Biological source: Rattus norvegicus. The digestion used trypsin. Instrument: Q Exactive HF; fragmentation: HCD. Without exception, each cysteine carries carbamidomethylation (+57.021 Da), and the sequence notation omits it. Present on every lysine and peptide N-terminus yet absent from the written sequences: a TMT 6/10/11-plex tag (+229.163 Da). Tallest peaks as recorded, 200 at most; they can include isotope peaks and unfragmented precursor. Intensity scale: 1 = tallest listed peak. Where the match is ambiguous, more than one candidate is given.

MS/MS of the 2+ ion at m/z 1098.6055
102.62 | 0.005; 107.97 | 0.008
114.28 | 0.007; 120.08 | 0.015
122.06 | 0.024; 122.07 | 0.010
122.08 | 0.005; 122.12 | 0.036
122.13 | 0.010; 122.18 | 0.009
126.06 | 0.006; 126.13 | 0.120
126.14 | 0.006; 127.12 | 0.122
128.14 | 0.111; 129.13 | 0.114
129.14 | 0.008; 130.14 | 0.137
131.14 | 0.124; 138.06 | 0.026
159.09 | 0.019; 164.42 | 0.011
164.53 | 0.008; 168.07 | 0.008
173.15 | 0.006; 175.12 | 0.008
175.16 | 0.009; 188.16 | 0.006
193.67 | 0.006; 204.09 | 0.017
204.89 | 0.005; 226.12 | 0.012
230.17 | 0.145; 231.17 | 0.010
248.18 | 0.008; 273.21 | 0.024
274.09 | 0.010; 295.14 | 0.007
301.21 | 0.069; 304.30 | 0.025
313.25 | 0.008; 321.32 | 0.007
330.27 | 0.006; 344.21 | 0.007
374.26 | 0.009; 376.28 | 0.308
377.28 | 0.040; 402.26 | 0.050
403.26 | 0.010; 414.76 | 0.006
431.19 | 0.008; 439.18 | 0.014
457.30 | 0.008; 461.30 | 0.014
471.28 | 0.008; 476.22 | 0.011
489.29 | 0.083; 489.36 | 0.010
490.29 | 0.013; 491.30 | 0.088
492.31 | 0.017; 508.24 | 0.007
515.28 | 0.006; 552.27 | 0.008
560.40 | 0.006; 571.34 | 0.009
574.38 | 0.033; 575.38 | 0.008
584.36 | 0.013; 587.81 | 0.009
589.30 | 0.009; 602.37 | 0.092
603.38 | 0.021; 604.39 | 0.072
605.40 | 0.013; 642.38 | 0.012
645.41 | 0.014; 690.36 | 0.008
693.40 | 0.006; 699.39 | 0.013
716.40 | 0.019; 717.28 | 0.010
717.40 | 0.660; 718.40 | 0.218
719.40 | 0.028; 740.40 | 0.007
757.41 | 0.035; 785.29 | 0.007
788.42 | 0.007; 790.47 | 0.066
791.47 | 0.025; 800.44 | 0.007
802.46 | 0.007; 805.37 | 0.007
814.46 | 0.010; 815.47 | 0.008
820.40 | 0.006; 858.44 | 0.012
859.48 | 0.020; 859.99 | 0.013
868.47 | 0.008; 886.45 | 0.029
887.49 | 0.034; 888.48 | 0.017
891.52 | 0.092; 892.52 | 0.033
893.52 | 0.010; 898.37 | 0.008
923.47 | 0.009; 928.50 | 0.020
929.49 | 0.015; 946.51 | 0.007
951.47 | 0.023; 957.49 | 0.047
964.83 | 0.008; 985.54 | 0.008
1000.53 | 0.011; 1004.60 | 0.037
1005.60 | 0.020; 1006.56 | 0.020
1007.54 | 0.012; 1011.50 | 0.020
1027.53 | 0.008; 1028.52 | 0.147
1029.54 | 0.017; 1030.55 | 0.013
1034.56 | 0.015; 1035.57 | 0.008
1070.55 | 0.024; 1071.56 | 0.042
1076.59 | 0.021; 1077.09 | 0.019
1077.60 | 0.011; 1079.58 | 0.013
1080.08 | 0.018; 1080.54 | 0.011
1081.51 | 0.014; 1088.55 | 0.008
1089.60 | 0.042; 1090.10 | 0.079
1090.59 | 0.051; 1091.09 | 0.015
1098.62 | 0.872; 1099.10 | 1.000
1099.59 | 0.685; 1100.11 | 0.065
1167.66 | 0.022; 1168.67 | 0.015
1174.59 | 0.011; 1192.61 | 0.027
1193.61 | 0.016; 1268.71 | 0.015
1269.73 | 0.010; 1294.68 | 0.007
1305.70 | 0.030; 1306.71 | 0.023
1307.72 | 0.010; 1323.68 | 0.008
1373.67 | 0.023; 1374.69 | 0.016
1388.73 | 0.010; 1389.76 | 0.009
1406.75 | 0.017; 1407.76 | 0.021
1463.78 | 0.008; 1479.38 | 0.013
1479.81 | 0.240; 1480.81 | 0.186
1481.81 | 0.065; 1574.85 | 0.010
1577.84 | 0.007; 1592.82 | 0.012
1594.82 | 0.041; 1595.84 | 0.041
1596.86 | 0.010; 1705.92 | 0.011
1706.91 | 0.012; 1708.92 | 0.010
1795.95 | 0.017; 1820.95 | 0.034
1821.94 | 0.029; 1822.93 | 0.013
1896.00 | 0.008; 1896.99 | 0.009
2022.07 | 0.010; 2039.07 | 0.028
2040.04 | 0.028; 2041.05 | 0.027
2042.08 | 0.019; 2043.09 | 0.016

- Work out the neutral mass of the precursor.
  First m/z − 1.00728, then × 2: 2195.196 Da.

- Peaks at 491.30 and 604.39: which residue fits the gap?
  Gap: 113.09 | Match: leucine or isoleucine (L/I) | Residue mass: 113.08

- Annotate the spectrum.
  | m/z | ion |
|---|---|
| 376.28 | y1 |
| 491.30 | y2 |
| 604.39 | y3 |
| 790.47 | y4 |
| 891.52 | y5 |
| 1004.60 | y6 |
| 1167.66 | y7 |
| 1268.71 | y8 |
| 1479.81 | y10 |
| 740.40 | y10(2+) |
| 1594.82 | y11 |
| 1896.00 | y14 |
| 301.21 | b1 |
| 402.26 | b2 |
| 489.29 | b3 |
| 602.37 | b4 |
| 717.40 | b5 |
| 814.46 | b6 |
| 928.50 | b7 |
| 1029.54 | b8 |
| 1192.61 | b9 |
| 1305.70 | b10 |
| 1406.75 | b11 |
| 1592.82 | b12 |
| 1705.92 | b13 |
| 1820.95 | b14 |
| 471.28 | b3-H2O |
| 584.36 | b4-H2O |
| 699.39 | b5-H2O |
| 1174.59 | b9-H2O |
| 1388.73 | b11-H2O |
| 273.21 | a1 |
| 374.26 | a2 |
| 461.30 | a3 |
| 574.38 | a4 |
| 1089.60 | precursor-H2O(2+) |
| 1090.10 | precursor-NH3(2+) |
| 589.30 | int. PNTYI |
| 159.09 | immonium W |
| 230.17 | whole tag |
| 126.13 | reporter ion |
| 127.12 | reporter ion |
| 128.14 | reporter ion |
| 129.13 | reporter ion |
| 129.14 | reporter ion |
| 130.14 | reporter ion |
| 131.14 | reporter ion |
| 231.17 | whole tag M+1 |
| 377.28 | y1 M+1 |
| 403.26 | b2 M+1 |
| 490.29 | b3 M+1 |
| 492.31 | y2 M+1 |
| 575.38 | a4 M+1 |
| 603.38 | b4 M+1 |
| 605.40 | y3 M+1 |
| 718.40 | b5 M+1 |
| 719.40 | b5 M+2 |
| 791.47 | y4 M+1 |
| 892.52 | y5 M+1 |
| 1005.60 | y6 M+1 |
| 1030.55 | b8 M+1 |
| 1168.67 | y7 M+1 |
| 1193.61 | b9 M+1 |
| 1306.71 | b10 M+1 |
| 1307.72 | b10 M+2 |
| 1407.76 | b11 M+1 |
| 1480.81 | y10 M+1 |
| 1481.81 | y10 M+2 |
| 1821.94 | b14 M+1 |

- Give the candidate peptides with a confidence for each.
  ATSIDPNTYITWIDK, firm, 99%

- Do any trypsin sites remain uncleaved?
  There are none.

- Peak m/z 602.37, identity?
  You are looking at b4 at m/z 602.37, which corresponds to the first 4 residues (ATSI), charge 1+.

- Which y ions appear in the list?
  y1, y2, y3, y4, y5, y6, y7, y8, y10, y11 and y14.